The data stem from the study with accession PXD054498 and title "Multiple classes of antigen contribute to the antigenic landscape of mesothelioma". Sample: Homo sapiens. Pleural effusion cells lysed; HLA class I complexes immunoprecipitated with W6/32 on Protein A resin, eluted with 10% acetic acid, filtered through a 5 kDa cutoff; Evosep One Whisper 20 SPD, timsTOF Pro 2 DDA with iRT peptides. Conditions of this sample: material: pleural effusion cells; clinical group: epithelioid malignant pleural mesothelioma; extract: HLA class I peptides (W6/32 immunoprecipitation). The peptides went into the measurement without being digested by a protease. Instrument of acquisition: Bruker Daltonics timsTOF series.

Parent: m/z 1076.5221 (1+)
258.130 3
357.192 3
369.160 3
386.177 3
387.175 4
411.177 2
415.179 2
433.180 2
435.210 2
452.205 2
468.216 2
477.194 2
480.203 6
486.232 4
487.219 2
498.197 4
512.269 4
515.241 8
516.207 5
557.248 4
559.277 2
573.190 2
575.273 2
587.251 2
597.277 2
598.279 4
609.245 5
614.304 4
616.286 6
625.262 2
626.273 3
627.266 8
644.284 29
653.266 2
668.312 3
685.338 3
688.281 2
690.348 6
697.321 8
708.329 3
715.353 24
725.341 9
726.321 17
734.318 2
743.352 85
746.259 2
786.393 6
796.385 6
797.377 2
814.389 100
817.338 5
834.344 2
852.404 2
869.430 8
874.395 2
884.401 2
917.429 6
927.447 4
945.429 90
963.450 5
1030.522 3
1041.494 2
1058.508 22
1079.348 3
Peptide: KEEQEVAML, 99%
Monoisotopic mass: 1075.5220 Da
Precursor mass error: -6.6 ppm
Matched intensity: 73%
Backbone bonds with an ion: 6 of 8
Protein match: Interferon-induced transmembrane protein 2 (IFITM2, Q01629)
Residues: 23-31
Order taken from the database: K1-E3
Annotation: 690.35 = y(6); 515.24 = b(4); 644.28 = b(5) +E; 743.35 = b(6) +V; 814.39 = b(7) +A; 945.43 = b(8) +M; 626.27 = b(5)-H2O; 725.34 = b(6)-H2O; 726.32 = b(6)-NH3; 796.39 = b(7)-H2O; 616.29 = a(5); 715.35 = a(6); 786.39 = a(7); 917.43 = a(8); 1058.51 = prec-H2O; 797.38 = b(7)-H2O isotope